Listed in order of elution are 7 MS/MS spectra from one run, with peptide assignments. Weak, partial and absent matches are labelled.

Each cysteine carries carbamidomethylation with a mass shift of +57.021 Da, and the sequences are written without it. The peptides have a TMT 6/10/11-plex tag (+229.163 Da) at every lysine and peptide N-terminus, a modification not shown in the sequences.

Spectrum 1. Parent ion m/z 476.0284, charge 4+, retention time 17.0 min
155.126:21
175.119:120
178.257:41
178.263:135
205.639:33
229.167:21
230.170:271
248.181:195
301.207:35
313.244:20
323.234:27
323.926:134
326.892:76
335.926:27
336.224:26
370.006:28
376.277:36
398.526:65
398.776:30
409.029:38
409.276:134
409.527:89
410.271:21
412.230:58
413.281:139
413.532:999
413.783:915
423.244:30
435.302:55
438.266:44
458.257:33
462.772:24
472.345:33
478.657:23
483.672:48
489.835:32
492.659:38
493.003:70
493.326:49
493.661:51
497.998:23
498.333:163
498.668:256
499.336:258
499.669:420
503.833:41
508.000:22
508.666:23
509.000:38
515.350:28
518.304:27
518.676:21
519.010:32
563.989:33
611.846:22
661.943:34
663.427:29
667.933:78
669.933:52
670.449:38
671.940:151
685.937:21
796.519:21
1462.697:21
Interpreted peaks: -
Interpretation: unknown

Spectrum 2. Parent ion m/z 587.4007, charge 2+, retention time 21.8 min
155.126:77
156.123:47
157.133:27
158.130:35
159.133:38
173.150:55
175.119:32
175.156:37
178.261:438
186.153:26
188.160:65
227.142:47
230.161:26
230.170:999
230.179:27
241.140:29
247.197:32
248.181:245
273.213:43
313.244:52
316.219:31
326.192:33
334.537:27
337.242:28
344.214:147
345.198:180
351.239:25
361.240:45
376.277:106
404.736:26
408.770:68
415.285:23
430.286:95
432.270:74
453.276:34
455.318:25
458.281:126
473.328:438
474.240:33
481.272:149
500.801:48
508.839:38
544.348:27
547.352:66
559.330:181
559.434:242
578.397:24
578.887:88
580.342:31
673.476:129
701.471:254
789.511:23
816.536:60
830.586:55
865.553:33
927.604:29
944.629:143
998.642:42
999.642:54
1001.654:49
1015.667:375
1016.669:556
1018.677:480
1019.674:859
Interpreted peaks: -
Interpretation: none found

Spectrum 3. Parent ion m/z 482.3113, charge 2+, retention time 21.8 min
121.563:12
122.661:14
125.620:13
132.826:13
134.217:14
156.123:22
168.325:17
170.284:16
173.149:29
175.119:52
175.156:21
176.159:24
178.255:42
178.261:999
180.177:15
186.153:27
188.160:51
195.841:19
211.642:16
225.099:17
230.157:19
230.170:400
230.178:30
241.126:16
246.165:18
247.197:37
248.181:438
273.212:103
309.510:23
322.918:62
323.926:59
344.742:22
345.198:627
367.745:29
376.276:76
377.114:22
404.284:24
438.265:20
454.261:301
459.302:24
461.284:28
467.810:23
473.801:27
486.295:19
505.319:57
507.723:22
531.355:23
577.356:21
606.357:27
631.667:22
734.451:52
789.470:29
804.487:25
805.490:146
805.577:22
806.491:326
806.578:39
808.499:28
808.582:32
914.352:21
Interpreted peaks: -
Interpretation: no confident match

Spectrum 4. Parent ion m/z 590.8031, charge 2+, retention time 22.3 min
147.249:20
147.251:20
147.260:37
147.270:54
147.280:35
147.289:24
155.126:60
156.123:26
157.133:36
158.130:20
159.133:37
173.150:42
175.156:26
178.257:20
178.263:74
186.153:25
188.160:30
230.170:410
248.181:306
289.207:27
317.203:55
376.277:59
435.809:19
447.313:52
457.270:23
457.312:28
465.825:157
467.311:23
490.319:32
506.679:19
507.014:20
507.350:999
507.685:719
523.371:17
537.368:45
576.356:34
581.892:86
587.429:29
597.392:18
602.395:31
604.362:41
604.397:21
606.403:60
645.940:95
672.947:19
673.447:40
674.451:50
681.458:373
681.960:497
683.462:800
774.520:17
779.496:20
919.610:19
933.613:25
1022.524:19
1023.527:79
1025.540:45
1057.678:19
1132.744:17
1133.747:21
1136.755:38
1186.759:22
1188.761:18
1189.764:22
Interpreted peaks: -
Interpretation: no reliable match

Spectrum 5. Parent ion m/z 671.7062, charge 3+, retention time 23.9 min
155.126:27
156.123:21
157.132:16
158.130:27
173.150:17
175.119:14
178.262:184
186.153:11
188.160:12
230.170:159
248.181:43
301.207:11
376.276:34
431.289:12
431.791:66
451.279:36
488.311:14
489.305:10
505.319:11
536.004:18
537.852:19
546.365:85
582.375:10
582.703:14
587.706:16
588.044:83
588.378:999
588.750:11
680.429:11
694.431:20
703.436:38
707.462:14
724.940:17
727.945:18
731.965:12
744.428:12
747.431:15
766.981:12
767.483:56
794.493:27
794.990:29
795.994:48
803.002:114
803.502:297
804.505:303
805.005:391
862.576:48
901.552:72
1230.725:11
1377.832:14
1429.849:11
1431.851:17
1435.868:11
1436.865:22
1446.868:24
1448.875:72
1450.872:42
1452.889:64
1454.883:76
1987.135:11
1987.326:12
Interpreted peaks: -
Interpretation: no reliable match

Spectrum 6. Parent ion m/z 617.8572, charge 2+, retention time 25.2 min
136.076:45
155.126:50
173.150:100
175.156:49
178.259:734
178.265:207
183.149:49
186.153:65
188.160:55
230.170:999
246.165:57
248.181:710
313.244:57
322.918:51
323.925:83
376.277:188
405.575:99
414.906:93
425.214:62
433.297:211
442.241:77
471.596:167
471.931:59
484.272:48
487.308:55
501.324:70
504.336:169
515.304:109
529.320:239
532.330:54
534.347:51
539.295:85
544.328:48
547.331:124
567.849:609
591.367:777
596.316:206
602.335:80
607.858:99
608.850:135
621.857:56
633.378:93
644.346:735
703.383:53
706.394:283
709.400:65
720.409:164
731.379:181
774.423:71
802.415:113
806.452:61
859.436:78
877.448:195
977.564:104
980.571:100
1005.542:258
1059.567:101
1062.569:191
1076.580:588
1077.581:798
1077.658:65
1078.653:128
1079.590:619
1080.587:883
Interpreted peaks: whole tag = 230.170 | y1 = 376.277 | a3 = 487.308 | y2 = 504.336 | b3 = 515.304 | y3 = 591.367 | p-H2O++ = 608.850 | b4 = 644.346 | y4-NH3 = 703.383 | y4 = 720.409 | b5 = 731.379 | b6 = 859.436
Interpretation: DAVESQK
Probability: 0.35

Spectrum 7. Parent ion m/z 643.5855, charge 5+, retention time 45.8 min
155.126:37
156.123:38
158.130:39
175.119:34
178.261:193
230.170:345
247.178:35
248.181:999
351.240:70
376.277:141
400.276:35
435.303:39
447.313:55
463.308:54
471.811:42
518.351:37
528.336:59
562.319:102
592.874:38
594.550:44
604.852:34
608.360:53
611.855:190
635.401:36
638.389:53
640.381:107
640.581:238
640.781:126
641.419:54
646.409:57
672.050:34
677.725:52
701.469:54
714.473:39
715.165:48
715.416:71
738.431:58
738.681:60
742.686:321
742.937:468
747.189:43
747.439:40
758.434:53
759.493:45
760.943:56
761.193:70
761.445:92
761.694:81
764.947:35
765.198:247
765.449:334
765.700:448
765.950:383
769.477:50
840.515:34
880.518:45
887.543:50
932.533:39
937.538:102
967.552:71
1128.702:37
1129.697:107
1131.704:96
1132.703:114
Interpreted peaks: -
Interpretation: no reliable match

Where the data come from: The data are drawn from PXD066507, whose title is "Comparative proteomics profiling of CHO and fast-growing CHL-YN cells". The sample material stems from Cricetulus griseus. The sample: tmt channels: CHO-K1-IgG cells, CHL-YN-IgG cells, lung tissue (triplicates); fraction: 24. The enzyme used for digestion was trypsin. Recorded with HCD fragmentation (instrument: Orbitrap Fusion Lumos).